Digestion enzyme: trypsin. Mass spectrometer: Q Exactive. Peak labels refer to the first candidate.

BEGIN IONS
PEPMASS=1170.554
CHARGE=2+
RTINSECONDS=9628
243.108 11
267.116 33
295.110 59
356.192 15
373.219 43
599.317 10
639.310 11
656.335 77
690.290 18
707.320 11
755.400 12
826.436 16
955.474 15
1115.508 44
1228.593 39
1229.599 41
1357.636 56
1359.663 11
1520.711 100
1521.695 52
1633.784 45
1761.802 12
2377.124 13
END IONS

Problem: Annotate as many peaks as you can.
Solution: internal NQ at 243.108, a2 at 267.116, b2 at 295.110, y3-NH3 at 356.192, y3 at 373.219, y5 at 599.317, y6-NH3 at 639.310, y6 at 656.335, b6-NH3 at 690.290, b6 at 707.320, y7 at 755.400, y8 at 826.436, y9 at 955.474, y10 at 1115.508, y11 at 1228.593, y11 M+1 at 1229.599, y12 at 1357.636, y13 at 1520.711, y14 at 1633.784

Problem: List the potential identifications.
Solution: YMVANQLYELC(cam)EAVGPEPTR, 0.99